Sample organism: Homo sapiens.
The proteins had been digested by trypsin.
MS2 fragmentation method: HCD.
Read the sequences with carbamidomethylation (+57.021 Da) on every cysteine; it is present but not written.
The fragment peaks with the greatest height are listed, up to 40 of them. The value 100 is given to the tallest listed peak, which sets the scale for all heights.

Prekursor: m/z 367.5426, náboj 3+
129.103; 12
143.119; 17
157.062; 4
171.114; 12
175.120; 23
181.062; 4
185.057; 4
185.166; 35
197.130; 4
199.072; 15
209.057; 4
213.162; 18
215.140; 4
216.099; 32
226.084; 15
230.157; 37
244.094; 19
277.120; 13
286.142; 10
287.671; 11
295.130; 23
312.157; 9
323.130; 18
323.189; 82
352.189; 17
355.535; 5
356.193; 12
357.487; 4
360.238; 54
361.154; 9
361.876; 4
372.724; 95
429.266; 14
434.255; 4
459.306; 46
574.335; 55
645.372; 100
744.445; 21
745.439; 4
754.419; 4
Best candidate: NEIVAN(+0.98)VGKR
Estimated probability: 99%
PTMs: deamidation on N6; Chemical formula: C46H81N15O16; Intensity explained: 80%; Backbone bonds with an ion: 7 of 9; Protein: Leucine-rich repeat flightless-interacting protein 1 (LRRFIP1, Q32MZ4); Taxon: Homo sapiens; Residues the ladder does not order: N1-E2, G8-K9
Interpreted peaks: 143.12 is int VA-28; 171.11 is int VA; 175.12 is y1; 185.17 is int IV-28; 213.16 is int IV; 216.10 is a2; 226.08 is b2-18; 230.16 is y4^2+; 244.09 is b2; 286.14 is int VAN(+0.98); 287.67 is y5^2+; 323.19 is y6^2+; 360.24 is y3; 372.72 is y7^2+; 429.27 is y8^2+; 459.31 is y4; 574.34 is y5; 645.37 is y6; 744.45 is y7